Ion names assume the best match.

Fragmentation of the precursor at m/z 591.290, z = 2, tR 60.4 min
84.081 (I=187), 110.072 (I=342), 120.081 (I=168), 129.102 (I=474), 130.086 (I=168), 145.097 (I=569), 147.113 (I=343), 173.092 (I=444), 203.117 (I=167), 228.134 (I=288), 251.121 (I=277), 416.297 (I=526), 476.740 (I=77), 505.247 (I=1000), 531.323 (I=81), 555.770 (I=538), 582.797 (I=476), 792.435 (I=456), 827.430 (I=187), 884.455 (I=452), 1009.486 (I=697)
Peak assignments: 84.081 -> imm. K-NH3, 120.081 -> imm. F, 129.102 -> y1-H2O, 130.086 -> y1-NH3, 145.097 -> a2, 147.113 -> y1, 173.092 -> b2, 416.297 -> y3, 476.740 -> y7^2+, 505.247 -> y8^2+, 531.323 -> y4, 555.770 -> y9^2+, 792.435 -> y6, 1009.486 -> y8
Proposed sequence: ATGC(+57.02)NFDLRK, near certain, 99%
Modifications: carbamidomethylation on C4 | Theoretical neutral mass: 1180.5659 Da | Share of listed intensity explained: 72% | Cleavages seen: 7 of 9 | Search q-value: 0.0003 | Source protein: NADH-quinone oxidoreductase subunit C/D (nuoC, Q88FH5) | Observed mass: 1180.565 Da | Residues the ladder does not order: N5-F6, L8-R9

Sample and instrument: The sample comes from Pseudomonas putida KT2440. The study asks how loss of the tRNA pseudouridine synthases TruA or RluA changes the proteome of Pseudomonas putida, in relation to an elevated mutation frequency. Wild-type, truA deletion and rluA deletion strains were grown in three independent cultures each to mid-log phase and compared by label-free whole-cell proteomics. Sample conditions: strain: PaW85 (KT2440 isogenic); material: whole cells; genotype: rluA deletion; medium: M9 glucose + casamino acids; time: mid-log phase. Proteolysis was carried out with trypsin. Measurements were performed with LTQ Orbitrap XL as the instrument.